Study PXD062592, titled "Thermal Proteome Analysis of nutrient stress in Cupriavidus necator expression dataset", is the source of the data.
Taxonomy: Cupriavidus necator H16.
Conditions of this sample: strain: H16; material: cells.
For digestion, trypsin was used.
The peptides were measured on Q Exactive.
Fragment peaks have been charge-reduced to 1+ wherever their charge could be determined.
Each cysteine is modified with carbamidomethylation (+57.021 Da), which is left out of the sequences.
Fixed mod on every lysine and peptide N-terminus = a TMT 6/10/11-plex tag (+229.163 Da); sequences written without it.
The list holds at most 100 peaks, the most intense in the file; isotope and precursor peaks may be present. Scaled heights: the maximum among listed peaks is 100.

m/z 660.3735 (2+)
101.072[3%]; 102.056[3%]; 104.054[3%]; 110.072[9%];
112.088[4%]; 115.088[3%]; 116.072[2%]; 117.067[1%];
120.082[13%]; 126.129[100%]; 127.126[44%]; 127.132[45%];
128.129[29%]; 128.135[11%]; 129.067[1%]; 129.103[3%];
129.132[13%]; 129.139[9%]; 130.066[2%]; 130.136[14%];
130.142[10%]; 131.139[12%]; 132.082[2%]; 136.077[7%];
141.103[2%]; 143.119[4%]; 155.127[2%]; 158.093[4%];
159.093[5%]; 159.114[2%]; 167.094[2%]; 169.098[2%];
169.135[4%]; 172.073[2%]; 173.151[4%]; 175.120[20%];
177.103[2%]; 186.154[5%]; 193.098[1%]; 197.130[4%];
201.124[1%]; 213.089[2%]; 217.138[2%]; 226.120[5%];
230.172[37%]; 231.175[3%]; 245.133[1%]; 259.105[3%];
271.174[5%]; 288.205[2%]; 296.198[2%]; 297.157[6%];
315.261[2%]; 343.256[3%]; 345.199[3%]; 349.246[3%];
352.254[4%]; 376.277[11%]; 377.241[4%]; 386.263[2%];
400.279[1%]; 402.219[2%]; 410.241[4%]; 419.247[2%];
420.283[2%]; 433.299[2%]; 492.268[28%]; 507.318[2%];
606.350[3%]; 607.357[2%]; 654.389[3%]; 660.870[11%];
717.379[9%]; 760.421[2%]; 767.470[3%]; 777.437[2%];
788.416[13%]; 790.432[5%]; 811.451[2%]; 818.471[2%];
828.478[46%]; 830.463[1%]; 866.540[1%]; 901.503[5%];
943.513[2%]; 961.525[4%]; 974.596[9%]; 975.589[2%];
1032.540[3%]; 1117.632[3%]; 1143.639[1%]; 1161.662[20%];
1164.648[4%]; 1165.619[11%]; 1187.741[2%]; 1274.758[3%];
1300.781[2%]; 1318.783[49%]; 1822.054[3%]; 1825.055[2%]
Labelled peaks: y1 at 175.120 | y2 at 288.205 | y3 at 419.247 | y7 at 828.478 | y8 at 943.513 | b1 at 377.241 | b2 at 492.268 | b4 at 717.379 | b5 at 788.416 | b6 at 901.503 | b7 at 1032.540 | y1-NH3 at 158.093 | y2-NH3 at 271.174 | y3-NH3 at 402.219 | y7-NH3 at 811.451 | a1 at 349.246 | a5 at 760.421 | int. PQA at 297.157 | int. PQAI at 410.241 | Imm-Q at 101.072 | Imm-M at 104.054 | Imm-R-NH3 at 112.088 | Imm-F at 120.082 | intact tag at 230.172 | tag reporter at 126.129 | tag reporter at 127.126 | tag reporter at 127.132 | tag reporter at 128.129 | tag reporter at 128.135 | tag reporter at 129.132 | tag reporter at 129.139 | tag reporter at 130.136 | tag reporter at 130.142 | tag reporter at 131.139 | intact tag iso1 at 231.175
Ranking: {"FDPQAIMLR": 0.99}
Chemical formula: C57[13C]4H99N14[15N]O15S
Calculated mass: 1318.7270 Da
Backbone bonds with an ion: 7 of 8
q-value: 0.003
From protein: Argininosuccinate synthase (argG, Q0JY61)
Location: 337-345